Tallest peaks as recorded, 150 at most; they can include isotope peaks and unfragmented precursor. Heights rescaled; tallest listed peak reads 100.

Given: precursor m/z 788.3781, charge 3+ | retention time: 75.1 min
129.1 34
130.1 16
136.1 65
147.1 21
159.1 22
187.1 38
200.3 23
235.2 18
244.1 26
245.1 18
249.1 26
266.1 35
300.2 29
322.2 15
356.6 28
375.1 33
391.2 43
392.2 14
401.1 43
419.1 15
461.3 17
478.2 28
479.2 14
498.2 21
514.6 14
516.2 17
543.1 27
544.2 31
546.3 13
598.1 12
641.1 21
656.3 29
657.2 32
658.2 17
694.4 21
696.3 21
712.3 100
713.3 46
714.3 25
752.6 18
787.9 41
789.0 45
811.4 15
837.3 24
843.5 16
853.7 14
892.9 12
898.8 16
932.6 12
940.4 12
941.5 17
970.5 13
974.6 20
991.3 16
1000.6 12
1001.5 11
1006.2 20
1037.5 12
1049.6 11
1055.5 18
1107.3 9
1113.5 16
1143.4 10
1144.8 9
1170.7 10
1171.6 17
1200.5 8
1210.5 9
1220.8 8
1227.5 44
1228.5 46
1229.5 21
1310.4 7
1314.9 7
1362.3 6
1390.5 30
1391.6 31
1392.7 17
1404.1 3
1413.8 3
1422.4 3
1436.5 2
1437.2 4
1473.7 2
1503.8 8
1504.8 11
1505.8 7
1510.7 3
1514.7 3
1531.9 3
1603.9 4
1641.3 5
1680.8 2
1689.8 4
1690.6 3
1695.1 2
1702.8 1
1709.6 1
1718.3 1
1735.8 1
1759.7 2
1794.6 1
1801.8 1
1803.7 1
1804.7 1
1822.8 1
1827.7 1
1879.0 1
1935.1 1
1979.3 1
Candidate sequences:
#1 EGPYNISVLYGDDEVPHSPFK, confident, 99%
PTMs: none
Formula: C108H155N25O35
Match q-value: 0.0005
Source protein: Filamin-A isoform X1 (LOC108704467, A0A8J1LHR3)
Location: 1515-1535
Protein's organism: Xenopus laevis
Residues whose order the peaks leave open: E1-G2, P3-I6, S7-V8, G11-D12, P16-H17, P19-F20
Peak assignments: 712.3 y(6), 136.1 immonium Y, 713.3 y(6) M+1, 1227.5 y(11), 391.2 y(3), 187.1 b(2), 266.1 b(3)-H2O, 129.1 y(1)-H2O, 657.2 b(6)-NH3, 544.2 b(5)-NH3, 1391.6 y(12) M+1, 1390.5 y(12), 656.3 b(6)-H2O, 356.6 y(6)++, 478.2 y(4), 543.1 b(5)-H2O, 159.1 a(2), 147.1 y(1), 752.6 y(13)++, 1055.5 y(9), 658.2 b(6)-NH3 M+1, 811.4 y(7), 419.1 a(4), 392.2 y(3) M+1, 940.4 y(8), 1037.5 y(9)-H2O, 892.9 y(16)-H2O++, 1210.5 y(11)-NH3, 1503.8 y(13), 1689.8 y(15)

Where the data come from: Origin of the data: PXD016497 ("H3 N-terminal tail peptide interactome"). The sample originates from Xenopus laevis. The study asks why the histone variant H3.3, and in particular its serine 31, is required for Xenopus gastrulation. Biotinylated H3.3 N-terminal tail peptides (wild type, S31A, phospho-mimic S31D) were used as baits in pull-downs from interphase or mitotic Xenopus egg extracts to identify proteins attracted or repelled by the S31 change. Sample conditions: material: egg extract; extract: biotinylated H3.3 N-terminal tail peptide pull-down, streptavidin beads. The digest was prepared with trypsin. MS/MS on Orbitrap Fusion, fragmentation by HCD. Fragment m/z values are accurate only to about 0.5.